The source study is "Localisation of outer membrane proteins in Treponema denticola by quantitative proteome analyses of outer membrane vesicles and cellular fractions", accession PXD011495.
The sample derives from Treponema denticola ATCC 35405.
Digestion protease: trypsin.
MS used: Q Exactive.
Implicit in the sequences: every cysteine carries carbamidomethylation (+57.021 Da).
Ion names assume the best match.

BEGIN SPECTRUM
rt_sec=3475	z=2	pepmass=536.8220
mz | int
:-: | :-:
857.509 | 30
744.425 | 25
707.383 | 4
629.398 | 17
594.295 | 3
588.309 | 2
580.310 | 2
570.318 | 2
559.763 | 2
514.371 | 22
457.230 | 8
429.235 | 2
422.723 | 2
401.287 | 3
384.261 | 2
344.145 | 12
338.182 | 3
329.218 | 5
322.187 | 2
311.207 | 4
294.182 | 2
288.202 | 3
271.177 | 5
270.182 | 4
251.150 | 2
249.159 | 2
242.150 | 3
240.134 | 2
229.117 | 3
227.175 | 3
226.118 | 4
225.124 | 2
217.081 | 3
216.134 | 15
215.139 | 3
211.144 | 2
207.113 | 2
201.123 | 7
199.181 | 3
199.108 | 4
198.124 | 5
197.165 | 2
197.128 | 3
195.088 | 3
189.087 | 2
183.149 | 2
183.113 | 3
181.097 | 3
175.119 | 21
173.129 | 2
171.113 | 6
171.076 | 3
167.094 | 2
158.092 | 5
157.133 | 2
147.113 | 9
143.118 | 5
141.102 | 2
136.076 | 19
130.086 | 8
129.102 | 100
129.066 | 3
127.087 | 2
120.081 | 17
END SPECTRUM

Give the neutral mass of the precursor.
1071.629 Da. Working: subtract the proton mass 1.00728 from the m/z, then multiply by 2.

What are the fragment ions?
| m/z | ion |
|---|---|
| 175.12 | y1 +R |
| 288.20 | y2 +L |
| 401.29 | y3 +L |
| 514.37 | y4 +L |
| 629.40 | y5 +D |
| 744.43 | y6 +D |
| 857.51 | y7 +I |
| 216.13 | b2 +SK |
| 329.22 | b3 +I |
| 158.09 | y1-NH3 |
| 271.18 | y2-NH3 |
| 384.26 | y3-NH3 |
| 198.12 | b2-H2O |
| 199.11 | b2-NH3 |
| 311.21 | b3-H2O |
| 344.15 | internal IDD |
| 457.23 | internal IDDL |

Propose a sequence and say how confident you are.
SKIDDLLLR
How sure: secure

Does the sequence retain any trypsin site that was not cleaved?
Yes; the enzyme missed 1, after K2.

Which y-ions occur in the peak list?
y1, y2, y3, y4, y5, y6 and y7.